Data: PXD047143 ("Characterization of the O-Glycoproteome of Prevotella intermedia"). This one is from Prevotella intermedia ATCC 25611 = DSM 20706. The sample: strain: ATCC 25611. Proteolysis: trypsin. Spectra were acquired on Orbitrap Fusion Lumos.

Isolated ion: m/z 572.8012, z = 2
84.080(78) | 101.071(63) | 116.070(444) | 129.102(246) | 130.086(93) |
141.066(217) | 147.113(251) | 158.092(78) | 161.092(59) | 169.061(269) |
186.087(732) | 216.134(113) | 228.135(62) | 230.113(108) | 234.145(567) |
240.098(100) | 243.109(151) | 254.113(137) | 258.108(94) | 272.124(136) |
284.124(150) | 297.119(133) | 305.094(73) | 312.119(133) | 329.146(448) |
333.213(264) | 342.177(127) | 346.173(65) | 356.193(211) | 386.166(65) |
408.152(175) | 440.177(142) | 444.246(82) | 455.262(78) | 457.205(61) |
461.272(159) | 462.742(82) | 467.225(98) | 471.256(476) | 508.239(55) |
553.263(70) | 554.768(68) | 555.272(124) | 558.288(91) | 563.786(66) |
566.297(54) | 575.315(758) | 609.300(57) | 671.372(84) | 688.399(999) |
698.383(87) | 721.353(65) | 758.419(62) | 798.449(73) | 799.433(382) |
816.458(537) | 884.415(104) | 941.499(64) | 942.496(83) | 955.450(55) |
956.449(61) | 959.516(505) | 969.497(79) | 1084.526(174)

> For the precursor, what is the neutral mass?
1143.588 Da, which is the difference m/z − 1.00728 multiplied by 2.

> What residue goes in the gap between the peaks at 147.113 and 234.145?
The difference is 87.032, which corresponds to serine (S), residue mass 87.032.

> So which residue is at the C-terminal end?
Lysine, K.

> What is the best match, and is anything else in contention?
- ANE[Methyl]QLNQVSK - good, 90%

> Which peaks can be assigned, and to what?
688.40,y(6)
575.32,y(5)
186.09,b(2)
234.15,y(2)
816.46,y(7)
959.52,y(8)
471.26,y(8)-18(2+)
329.15,b(3)
799.43,y(7)-17
169.06,b(2)-17
333.21,y(3)
147.11,y(1)
129.10,y(1)-18
356.19,int QLN
461.27,y(4)
243.11,int NQ
440.18,b(4)-17
254.11,int E[Methyl]Q-18
272.12,int E[Methyl]Q
312.12,b(3)-17
342.18,int NQV
216.13,y(2)-18
230.11,int NE[Methyl]-28
240.10,int NE[Methyl]-18
258.11,int NE[Methyl]
130.09,y(1)-17
558.29,y(5)-17
671.37,y(6)-17
942.50,y(8)-17
444.25,y(4)-17
455.26,int LNQV
158.09,a(2)
84.08,immonium K-17
798.45,y(7)-18
553.26,b(5)-17
386.17,int NE[Methyl]Q
941.50,y(8)-18
101.07,immonium Q
228.14,int LN
457.21,b(4)

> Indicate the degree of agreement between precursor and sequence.
Compared with the calculated m/z (572.8015), the error amounts to -0.5 ppm.

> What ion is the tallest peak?
m/z 688.399 is labelled y(6), which refers to the last 6 residues (LNQVSK), charge 1+.

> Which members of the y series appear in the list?
y1, y2, y3, y4, y5, y6, y7 and y8.

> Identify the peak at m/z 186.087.
Peak at m/z 186.087, assigned b(2): the first 2 residues (AN), charge 1+.